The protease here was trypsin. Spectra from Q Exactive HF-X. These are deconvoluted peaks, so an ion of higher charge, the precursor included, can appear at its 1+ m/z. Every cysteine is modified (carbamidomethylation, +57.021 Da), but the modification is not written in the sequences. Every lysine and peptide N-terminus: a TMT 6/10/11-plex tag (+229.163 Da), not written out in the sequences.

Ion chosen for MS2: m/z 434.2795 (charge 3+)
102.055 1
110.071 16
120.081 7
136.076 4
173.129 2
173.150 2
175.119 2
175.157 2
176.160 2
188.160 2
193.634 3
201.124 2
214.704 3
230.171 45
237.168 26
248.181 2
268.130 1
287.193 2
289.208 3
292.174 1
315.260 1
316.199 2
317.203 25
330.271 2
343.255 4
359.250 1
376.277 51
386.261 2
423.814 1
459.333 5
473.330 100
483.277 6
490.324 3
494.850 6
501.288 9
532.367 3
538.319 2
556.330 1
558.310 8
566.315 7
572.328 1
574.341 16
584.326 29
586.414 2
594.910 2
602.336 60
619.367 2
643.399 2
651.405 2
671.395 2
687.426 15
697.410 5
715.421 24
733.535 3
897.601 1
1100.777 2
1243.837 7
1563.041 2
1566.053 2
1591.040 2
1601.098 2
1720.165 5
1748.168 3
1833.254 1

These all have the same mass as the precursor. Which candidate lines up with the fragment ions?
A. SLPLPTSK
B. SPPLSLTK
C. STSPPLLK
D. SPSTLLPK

D (SPSTLLPK). b and y ion matches: 2 for A, 2 for B, 3 for C and 8 for D.

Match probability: 99%
Fragment annotation: {"230.171": "whole tag", "237.168": "y2(2+)", "289.208": "a1", "317.203": "b1", "359.250": "y1-NH3", "376.277": "y1", "386.261": "a2", "473.330": "y2", "483.277": "b3-H2O", "501.288": "b3", "574.341": "a4", "584.326": "b4-H2O", "586.414": "y3", "602.336": "b4", "687.426": "a5", "697.410": "b5-H2O", "715.421": "b5"}